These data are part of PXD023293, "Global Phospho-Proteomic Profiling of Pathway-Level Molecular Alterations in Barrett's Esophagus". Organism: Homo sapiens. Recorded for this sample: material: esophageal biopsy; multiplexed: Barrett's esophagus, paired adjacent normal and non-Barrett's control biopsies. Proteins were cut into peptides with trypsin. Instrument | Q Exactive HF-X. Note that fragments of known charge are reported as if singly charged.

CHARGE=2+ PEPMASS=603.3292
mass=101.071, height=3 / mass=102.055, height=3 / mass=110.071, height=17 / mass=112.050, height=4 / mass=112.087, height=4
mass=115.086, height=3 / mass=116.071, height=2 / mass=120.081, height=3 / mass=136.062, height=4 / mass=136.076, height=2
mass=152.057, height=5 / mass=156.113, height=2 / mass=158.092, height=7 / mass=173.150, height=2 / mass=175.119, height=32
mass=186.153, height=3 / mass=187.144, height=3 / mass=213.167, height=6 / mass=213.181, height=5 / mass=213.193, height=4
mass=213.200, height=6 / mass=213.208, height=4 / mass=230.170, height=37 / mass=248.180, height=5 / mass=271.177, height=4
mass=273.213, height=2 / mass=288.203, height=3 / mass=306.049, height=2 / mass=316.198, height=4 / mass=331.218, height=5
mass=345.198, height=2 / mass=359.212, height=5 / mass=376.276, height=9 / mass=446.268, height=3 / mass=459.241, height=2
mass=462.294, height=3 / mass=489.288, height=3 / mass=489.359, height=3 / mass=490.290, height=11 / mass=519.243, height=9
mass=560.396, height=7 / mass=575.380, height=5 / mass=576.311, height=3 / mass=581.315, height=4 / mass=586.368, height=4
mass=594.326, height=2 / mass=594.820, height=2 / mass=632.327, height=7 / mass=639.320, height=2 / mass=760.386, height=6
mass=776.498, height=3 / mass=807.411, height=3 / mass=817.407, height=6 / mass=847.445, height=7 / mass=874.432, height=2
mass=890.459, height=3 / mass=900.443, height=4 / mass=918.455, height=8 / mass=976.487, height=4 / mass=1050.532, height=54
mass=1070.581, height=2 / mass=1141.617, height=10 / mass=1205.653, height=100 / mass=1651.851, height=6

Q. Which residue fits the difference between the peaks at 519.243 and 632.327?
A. Gap of 113.084 observed, consistent with residue mass 113.084 for leucine or isoleucine (L/I).

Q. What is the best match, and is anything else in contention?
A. (tmt)-EC(cam)LQGTIR
Reliability: confident, 99%

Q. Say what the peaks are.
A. 101.07 -> Q immonium; 102.06 -> E immonium; 112.09 -> R-NH3 immonium; 158.09 -> y1-NH3+; 175.12 -> y1+; 230.17 -> intact tag; 271.18 -> y2-NH3+; 288.20 -> y2+; 331.22 -> a1+; 359.21 -> b1+; 446.27 -> y4+; 519.24 -> b2+; 594.33 -> precursor-H2O++; 594.82 -> precursor-NH3++; 632.33 -> b3+; 760.39 -> b4+; 817.41 -> b5+; 847.45 -> y7+; 890.46 -> a6+; 900.44 -> b6-H2O+; 918.46 -> b6+; 1205.65 -> precursor+

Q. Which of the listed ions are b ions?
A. b1, b2, b3, b4, b5 and b6.

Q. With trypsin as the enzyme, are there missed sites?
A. No, none.

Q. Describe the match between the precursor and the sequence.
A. m/z (calc) = 603.3291; error = +0.1 ppm.

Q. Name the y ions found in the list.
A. y1, y2, y4 and y7.